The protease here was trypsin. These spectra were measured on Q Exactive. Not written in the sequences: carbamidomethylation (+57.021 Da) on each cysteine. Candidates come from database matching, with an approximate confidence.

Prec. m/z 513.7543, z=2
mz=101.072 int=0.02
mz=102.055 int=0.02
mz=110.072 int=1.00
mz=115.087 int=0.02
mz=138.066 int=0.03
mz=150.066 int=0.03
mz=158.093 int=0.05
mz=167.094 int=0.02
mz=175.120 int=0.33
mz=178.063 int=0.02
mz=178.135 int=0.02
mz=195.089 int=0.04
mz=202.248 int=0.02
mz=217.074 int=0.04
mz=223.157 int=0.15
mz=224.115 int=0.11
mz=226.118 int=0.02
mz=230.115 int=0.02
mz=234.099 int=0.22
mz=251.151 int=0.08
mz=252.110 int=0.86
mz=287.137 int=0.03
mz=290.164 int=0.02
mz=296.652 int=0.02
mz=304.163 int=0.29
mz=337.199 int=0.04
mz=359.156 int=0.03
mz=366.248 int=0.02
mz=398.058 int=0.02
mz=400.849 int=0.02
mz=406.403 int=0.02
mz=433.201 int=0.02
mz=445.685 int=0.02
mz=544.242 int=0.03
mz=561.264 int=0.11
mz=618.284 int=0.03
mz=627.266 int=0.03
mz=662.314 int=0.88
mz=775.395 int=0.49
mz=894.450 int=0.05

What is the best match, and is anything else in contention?
GGHITQEER
Probability: 99%

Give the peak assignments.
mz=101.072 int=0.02 immonium Q
mz=102.055 int=0.02 immonium E
mz=110.072 int=1.00 immonium H
mz=115.087 int=0.02 none
mz=138.066 int=0.03 none
mz=150.066 int=0.03 none
mz=158.093 int=0.05 y1-NH3
mz=167.094 int=0.02 GH-CO internal
mz=175.120 int=0.33 y1
mz=178.063 int=0.02 none
mz=178.135 int=0.02 none
mz=195.089 int=0.04 GH internal
mz=202.248 int=0.02 none
mz=217.074 int=0.04 none
mz=223.157 int=0.15 HI-CO internal
mz=224.115 int=0.11 a3
mz=226.118 int=0.02 none
mz=230.115 int=0.02 TQ internal
mz=234.099 int=0.22 b3-H2O
mz=251.151 int=0.08 HI internal
mz=252.110 int=0.86 b3
mz=287.137 int=0.03 y2-NH3
mz=290.164 int=0.02 none
mz=296.652 int=0.02 none
mz=304.163 int=0.29 y2
mz=337.199 int=0.04 none
mz=359.156 int=0.03 TQE internal
mz=366.248 int=0.02 none
mz=398.058 int=0.02 none
mz=400.849 int=0.02 none
mz=406.403 int=0.02 none
mz=433.201 int=0.02 y3
mz=445.685 int=0.02 none
mz=544.242 int=0.03 y4-NH3
mz=561.264 int=0.11 y4
mz=618.284 int=0.03 none
mz=627.266 int=0.03 none
mz=662.314 int=0.88 y5
mz=775.395 int=0.49 y6
mz=894.450 int=0.05 y7-H2O

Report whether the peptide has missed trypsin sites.
Missed cleavages: none.

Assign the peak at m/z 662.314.
That peak, m/z 662.314, is y5: the last 5 residues (TQEER), charge 1+.

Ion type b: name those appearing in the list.
b3.